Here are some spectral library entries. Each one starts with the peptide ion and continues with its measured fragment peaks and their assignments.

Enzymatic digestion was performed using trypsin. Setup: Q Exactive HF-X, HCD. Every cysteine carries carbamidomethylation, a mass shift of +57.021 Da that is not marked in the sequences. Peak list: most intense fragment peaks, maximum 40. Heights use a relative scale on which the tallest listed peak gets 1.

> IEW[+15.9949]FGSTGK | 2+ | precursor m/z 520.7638
101.073 [0.21]
102.057 [0.09] <imm(E)>
104.055 [1.00]
120.083 [0.20] <imm(F)>
129.104 [0.33] <y1-H2O>
130.067 [0.07]
130.088 [0.19] <y1-NH3>
147.115 [0.38] <y1>
159.094 [0.10] <imm(W)>
170.066 [0.14]
175.089 [0.32]
188.077 [0.56]
204.137 [0.08] <y2>
215.142 [0.42] <a2>
233.099 [0.93]
240.101 [0.10]
243.138 [0.16] <b2>
261.094 [0.44]
294.185 [0.13]
298.123 [0.10]
305.186 [0.09] <y3>
322.161 [0.07]
351.207 [0.70]
359.140 [0.07]
381.687 [0.15]
389.154 [0.10]
390.693 [0.26] <y7-H2O++>
449.244 [0.26] <y5>
466.237 [0.40]
470.174 [0.11]
596.313 [0.30] <y6>
652.318 [0.55]
762.369 [0.24]
763.353 [0.54]
780.379 [0.67] <y7-H2O>
798.389 [0.35] <y7>
891.412 [0.16]
892.404 [0.09]
909.423 [0.64] <y8-H2O>
927.435 [0.19] <y8>
Posterior probability: 0.90

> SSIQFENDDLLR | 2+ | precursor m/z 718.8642
101.073 [0.06] <imm(Q)>
104.055 [0.14]
120.083 [0.08] <imm(F)>
129.104 [0.06]
133.088 [0.09]
136.078 [0.16]
143.120 [0.05]
147.115 [0.05]
169.136 [0.04]
175.074 [0.04] <b2>
175.121 [0.08] <y1>
182.084 [0.04]
217.140 [0.18]
242.153 [0.12]
243.136 [0.04]
245.135 [0.19]
246.094 [0.10]
265.122 [0.16]
270.149 [0.15] <b3-H2O>
288.160 [0.04] <b3>
293.117 [1.00]
305.187 [0.04]
313.126 [0.16]
360.138 [0.08]
401.293 [0.06] <y3>
406.203 [0.39]
454.284 [0.04]
516.321 [0.05] <y4>
566.283 [0.09] <y9-H2O++>
585.327 [0.04]
631.351 [0.04] <y5>
698.414 [0.04]
745.395 [0.11] <y6>
874.438 [0.17] <y7>
884.515 [0.06]
1021.508 [0.37] <y8>
1047.581 [0.05]
1132.546 [0.10] <y9-NH3>
1134.613 [0.08]
1149.568 [0.13] <y9>
Posterior probability: 0.99